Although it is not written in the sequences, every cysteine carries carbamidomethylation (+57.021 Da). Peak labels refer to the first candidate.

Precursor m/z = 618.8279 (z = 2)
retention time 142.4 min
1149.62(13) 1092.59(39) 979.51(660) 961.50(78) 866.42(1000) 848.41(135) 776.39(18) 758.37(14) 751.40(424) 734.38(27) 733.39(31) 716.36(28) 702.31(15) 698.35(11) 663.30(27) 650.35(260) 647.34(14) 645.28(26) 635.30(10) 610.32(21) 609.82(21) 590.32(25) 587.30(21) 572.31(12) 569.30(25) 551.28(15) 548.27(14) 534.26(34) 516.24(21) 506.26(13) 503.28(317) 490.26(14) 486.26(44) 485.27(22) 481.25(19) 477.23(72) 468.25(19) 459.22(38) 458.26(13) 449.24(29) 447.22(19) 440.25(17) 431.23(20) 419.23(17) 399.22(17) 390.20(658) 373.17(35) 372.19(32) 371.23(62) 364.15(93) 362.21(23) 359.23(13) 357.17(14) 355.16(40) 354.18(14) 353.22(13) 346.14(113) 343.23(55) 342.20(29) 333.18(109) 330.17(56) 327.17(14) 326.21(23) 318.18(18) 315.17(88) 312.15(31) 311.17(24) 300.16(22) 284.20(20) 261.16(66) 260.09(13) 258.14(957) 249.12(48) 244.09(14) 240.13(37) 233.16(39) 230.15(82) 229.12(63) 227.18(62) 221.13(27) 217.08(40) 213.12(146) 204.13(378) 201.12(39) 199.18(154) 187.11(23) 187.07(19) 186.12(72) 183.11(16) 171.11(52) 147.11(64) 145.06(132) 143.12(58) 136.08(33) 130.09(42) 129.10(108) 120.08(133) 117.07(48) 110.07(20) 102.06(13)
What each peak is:
y1 +K	147.11
y2 +G	204.13
y3 +E	333.18
y4 +G	390.20
y5 +I	503.28
y6 +F	650.35
y7 +T	751.40
y8 +D	866.42
y9 +L	979.51
y9^2+	490.26
y10 +L	1092.59
y11 +G	1149.62
b2 +SG	145.06
b3 +L	258.14
b4 +L	371.23
b5 +D	486.26
b6 +T	587.30
b7 +F	734.38
y1-H2O	129.10
y1-NH3	130.09
y2-H2O	186.12
y2-NH3	187.11
y3-H2O	315.17
y4-H2O	372.19
y4-NH3	373.17
y5-H2O	485.27
y7-H2O	733.39
y8-H2O	848.41
y9-H2O	961.50
y9-H2O^2+	481.25
b3-H2O	240.13
b4-H2O	353.22
b5-H2O	468.25
b6-H2O	569.30
b7-H2O	716.36
a2	117.07
a3	230.15
a4	343.23
a5	458.26
precursor-H2O^2+	609.82
GL-CO internal	143.12
GL internal	171.11
GE internal	187.07
LL-CO internal	199.18
LD-CO internal	201.12
DT internal	217.08
TF-CO internal	221.13
LL internal	227.18
LD internal	229.12
FI-CO internal	233.16
GEG internal	244.09
TF internal	249.12
FI internal	261.16
GLL internal	284.20
IGE internal	300.16
LDT-H2O internal	312.15
FIG internal	318.18
LDT internal	330.17
LLD internal	342.20
DTF-H2O internal	346.14
IGEG internal	357.17
TFI internal	362.21
DTF internal	364.15
GLLD internal	399.22
TFIG internal	419.23
FIGE internal	447.22
LDTF internal	477.23
imm. E	102.06
imm. F	120.08
precursor-H2O^2+ M+1	610.32
Best match: SGLLDTFIGEGK
Chance of being right: 99%
Calculated monoisotopic mass: 1235.6398 Da | Matched intensity: 91% | Backbone bonds with an ion: 11 of 11 | Protein: UTP--glucose-1-phosphate uridylyltransferase (UGP2, Q16851) | Residues: 233-244 | Organism: Homo sapiens | Neutral mass: 1235.641 Da | Residues the ladder does not order: none

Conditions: Sample: Homo sapiens. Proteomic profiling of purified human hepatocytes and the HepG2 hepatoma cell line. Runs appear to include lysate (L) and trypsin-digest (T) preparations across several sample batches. The sample: method: Q Exactive, LC-MS/MS. MS2 fragmentation method: HCD.